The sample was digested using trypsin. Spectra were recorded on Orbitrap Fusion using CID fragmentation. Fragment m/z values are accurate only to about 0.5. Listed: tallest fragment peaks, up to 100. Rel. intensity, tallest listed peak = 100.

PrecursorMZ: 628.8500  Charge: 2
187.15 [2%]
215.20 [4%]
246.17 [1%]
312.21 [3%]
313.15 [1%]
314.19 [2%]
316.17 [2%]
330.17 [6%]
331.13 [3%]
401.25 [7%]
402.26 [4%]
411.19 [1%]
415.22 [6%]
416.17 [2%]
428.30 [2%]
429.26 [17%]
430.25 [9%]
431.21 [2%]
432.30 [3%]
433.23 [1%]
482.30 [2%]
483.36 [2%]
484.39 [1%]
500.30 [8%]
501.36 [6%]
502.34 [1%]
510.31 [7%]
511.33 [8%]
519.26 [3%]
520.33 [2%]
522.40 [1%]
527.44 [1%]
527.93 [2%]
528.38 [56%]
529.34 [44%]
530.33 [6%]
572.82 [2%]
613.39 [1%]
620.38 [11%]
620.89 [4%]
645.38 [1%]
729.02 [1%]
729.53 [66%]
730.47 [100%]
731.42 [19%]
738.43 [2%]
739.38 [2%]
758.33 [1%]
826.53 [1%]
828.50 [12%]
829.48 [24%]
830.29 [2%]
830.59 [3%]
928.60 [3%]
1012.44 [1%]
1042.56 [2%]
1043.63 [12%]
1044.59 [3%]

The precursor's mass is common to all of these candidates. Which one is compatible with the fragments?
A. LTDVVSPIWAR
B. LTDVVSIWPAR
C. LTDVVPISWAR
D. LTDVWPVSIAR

C, sequence LTDVVPISWAR. b and y ions matched in the spectrum: 10 for A, 10 for B, 12 for C and 7 for D.

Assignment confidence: secure, 99%
Marked peaks: 215.20 b(2), 246.17 y(2), 312.21 b(3)-18, 330.17 b(3), 401.25 a(4), 415.22 y(3)-17, 429.26 b(4), 432.30 y(3), 433.23 y(3) M+1, 500.30 a(5), 510.31 b(5)-18, 511.33 b(5)-17, 519.26 y(4), 528.38 b(5), 729.53 y(6), 738.43 b(7), 828.50 y(7), 1042.56 y(9)